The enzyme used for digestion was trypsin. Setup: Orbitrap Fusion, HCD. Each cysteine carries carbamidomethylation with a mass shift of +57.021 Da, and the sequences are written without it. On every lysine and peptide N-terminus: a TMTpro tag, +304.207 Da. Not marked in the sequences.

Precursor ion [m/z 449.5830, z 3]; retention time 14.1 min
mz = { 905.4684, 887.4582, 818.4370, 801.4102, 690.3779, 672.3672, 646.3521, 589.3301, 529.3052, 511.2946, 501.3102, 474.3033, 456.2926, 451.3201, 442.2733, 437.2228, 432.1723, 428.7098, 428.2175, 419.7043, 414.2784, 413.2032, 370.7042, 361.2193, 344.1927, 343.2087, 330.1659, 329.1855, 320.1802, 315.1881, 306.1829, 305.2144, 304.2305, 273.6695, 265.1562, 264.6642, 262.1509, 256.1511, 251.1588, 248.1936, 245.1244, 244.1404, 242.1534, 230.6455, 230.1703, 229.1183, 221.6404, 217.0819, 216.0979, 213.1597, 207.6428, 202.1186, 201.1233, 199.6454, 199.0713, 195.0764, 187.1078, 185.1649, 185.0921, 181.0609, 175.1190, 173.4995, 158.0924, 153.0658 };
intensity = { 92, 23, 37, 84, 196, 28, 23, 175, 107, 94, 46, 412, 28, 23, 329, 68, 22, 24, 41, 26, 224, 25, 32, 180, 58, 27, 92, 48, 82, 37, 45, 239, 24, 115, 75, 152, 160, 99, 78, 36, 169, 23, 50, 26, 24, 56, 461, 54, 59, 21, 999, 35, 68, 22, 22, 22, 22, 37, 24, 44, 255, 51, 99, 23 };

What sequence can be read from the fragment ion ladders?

The neutral mass is 1345.727 Da for the 3+ precursor at m/z 449.5830.

With water plus a proton (19.018) as the starting point, the y ladder from the C-terminus reads:
y1 175.1190: +156.1012 = R
y2 262.1509: +87.0319 = S
y3 361.2193: +99.0684 = V
y4 474.3033: +113.0840 = L/I
y5 589.3301: +115.0268 = D
y6 690.3779: +101.0478 = T
y7 818.4370: +128.0591 = Q
y8 905.4684: +87.0314 = S
Remainder from the last y ion to MH+: 441.27 = H with the terminal +304.21

For the b series, read from the N-terminus and start from a proton (1.007):
b1 442.2733: +441.2660 = H with the terminal +304.21
b2 529.3052: +87.0319 = S

The peptide that matches is HSQTDLVSR, with a calculated mass of 1345.727 Da. The steps do not tell L from I, so the letters chosen there are not shown by the ladders.

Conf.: 99%
Assignments: 158.0924: y1-NH3 | 175.1190: y1 | 185.1649: int(LV-CO) | 187.1078: int(VS) | 199.0713: int(TD-H2O) | 201.1233: int(DL-CO) | 213.1597: int(LV) | 216.0979: int(SQ) | 217.0819: int(TD) | 221.6404: b1(2+) | 229.1183: int(DL) | 244.1404: y2-H2O | 245.1244: y2-NH3 | 256.1511: b2-H2O(2+) | 262.1509: y2 | 265.1562: b2(2+) | 305.2144: cleaved tag | 320.1802: b3-H2O(2+) | 329.1855: b3(2+) | 330.1659: int(TDL) | 343.2087: y3-H2O | 344.1927: y3-NH3 | 361.2193: y3 | 370.7042: b4-H2O(2+) | 414.2784: a1 | 428.2175: b5-H2O(2+) | 428.7098: b5-NH3(2+) | 432.1723: int(SQTD) | 437.2228: b5(2+) | 442.2733: b1 | 456.2926: y4-H2O | 474.3033: y4 | 501.3102: a2 | 511.2946: b2-H2O | 529.3052: b2 | 589.3301: y5 | 672.3672: y6-H2O | 690.3779: y6 | 801.4102: y7-NH3 | 818.4370: y7 | 887.4582: y8-H2O | 905.4684: y8